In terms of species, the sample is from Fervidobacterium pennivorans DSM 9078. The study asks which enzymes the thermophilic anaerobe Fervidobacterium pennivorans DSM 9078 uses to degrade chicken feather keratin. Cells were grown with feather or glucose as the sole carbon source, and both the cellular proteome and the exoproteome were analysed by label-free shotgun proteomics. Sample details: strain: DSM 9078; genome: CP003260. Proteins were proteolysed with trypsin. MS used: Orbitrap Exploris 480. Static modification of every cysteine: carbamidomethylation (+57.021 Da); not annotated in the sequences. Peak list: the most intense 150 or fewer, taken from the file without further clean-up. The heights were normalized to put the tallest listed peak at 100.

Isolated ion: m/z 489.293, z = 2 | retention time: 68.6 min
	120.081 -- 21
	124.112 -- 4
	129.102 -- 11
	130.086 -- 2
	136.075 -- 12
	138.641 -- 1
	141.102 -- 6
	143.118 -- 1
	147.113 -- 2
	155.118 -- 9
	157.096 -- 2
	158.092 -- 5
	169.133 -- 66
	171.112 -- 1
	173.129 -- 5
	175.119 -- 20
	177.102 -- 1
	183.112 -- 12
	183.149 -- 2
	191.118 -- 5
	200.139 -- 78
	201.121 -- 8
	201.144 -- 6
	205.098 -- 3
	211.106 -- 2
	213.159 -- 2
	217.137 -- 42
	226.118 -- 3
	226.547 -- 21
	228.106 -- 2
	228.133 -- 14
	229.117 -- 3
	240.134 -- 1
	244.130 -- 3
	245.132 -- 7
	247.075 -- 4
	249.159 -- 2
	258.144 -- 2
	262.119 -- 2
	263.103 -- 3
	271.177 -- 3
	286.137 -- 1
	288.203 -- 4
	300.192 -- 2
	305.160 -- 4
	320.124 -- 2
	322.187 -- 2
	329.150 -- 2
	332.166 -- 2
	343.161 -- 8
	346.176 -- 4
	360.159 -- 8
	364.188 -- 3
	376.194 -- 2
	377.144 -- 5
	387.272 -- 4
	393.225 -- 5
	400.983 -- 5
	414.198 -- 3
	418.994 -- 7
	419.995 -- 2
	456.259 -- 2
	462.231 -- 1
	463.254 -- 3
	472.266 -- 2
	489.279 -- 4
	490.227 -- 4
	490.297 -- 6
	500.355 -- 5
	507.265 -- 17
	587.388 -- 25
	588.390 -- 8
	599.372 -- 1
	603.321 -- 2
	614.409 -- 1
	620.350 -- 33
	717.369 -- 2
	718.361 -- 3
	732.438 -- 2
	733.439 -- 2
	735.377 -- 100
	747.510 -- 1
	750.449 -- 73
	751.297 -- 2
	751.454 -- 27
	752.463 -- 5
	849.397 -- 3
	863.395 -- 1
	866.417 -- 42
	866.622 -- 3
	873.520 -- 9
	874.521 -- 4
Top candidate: NIYSLVIR
P(correct): 99%
Modifications: none | Formula: C45H76N12O12 | Monoisotopic mass: 976.5706 Da | Explained intensity: 35% | Backbone bonds with an ion: 6 of 7 | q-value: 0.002
Interpreted peaks: a2 = 200.139 | y6 = 750.449 | y6+i = 751.454 | y5 = 587.388 | y1 = 175.119 | b2 = 228.133 | immonium Y = 136.075 | y5+i = 588.390 | a2+i = 201.144 | y6+2i = 752.463 | y4 = 500.355 | y1-NH3 = 158.092 | y3 = 387.272 | y2 = 288.203 | int IYS-H2O = 346.176 | int IYS = 364.188 | y2-NH3 = 271.177 | int YSLV = 463.254 | y6-H2O = 732.438 | b2-NH3 = 211.106 | int SLV = 300.192
Likely co-fragmented peptide: LMDLNAFR (2+), giving b2 = 245.132 | y2 = 322.187 | b3 = 360.159 | y3 = 393.225 | y4 = 507.265 | y5 = 620.350 | y6 = 735.377 | y7 = 866.417